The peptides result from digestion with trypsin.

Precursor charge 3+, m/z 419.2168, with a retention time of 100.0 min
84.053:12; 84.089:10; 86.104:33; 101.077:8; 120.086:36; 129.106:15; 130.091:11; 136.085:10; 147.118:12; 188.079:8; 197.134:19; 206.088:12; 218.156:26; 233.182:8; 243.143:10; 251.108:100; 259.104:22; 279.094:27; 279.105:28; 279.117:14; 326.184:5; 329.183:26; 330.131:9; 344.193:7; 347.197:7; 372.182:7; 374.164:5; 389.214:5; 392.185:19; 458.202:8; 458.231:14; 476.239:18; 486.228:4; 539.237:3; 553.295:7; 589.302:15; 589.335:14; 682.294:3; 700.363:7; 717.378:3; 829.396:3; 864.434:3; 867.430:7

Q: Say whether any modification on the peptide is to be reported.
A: No, nothing to report.

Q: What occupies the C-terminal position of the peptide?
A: Lysine, symbol K.

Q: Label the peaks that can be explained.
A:
m/z 147.118: y1
m/z 218.156: y2
m/z 347.197: y3
m/z 476.239: y4
m/z 589.335: y5
m/z 717.378: y6
m/z 864.434: y7
m/z 279.094: b2
m/z 392.185: b3
m/z 539.237: b4
m/z 129.106: y1-H2O
m/z 130.091: y1-NH3
m/z 329.183: y3-H2O
m/z 458.231: y4-H2O
m/z 700.363: y6-NH3
m/z 374.164: b3-H2O
m/z 251.108: a2
m/z 330.131: internal-EEA
m/z 372.182: internal-IEE

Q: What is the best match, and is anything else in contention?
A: DYLFQIEEAK [0.99]

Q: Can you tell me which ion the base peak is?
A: The m/z 251.108 peak is a2, meaning the first 2 residues (DY), charge 1+, minus CO.

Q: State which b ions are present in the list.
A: b2, b3 and b4.

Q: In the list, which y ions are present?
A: y1, y2, y3, y4, y5, y6 and y7.